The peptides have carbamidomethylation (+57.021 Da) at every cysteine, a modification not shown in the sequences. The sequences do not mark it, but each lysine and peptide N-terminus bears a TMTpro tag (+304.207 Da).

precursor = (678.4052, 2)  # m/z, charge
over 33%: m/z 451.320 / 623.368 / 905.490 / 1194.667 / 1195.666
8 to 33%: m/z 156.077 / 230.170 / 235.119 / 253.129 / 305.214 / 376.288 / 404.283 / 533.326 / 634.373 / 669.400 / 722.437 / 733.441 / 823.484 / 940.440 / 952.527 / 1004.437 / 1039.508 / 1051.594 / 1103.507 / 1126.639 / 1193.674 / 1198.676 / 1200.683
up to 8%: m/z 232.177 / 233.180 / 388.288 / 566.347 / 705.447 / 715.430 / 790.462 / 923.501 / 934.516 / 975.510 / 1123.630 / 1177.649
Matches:
- VETVGDK (prob. 99%)
Modifications: only the fixed ones
Calculated mass: 1354.7953 Da
Precursor mass error: +0.4 ppm
Share of listed intensity explained: 44%
Cleavages seen: 6 of 6
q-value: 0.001
From protein: Guanylate cyclase soluble subunit beta-1 (Gucy1b1, O54865)
Residues: 472-478
Taxon: Mus musculus
Residues whose order the peaks leave open: none
Annotated peaks: 305.214: tag ion, 376.288: a1+, 404.283: b1+, 451.320: y1+, 533.326: b2+, 566.347: y2+, 623.368: y3+, 634.373: b3+, 669.400: prec-H2O++, 705.447: a4+, 715.430: b4-H2O+, 722.437: y4+, 733.441: b4+, 790.462: b5+, 823.484: y5+, 905.490: b6+, 934.516: y6-H2O+, 952.527: y6+

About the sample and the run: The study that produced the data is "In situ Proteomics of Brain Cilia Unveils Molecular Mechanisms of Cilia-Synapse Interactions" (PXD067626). The biological material was derived from Mus musculus. Conditions of this sample: extract: streptavidin-enriched biotinylated proteins; fraction: fraction 4. Proteolysis was carried out with trypsin. Peptide fragmentation: HCD.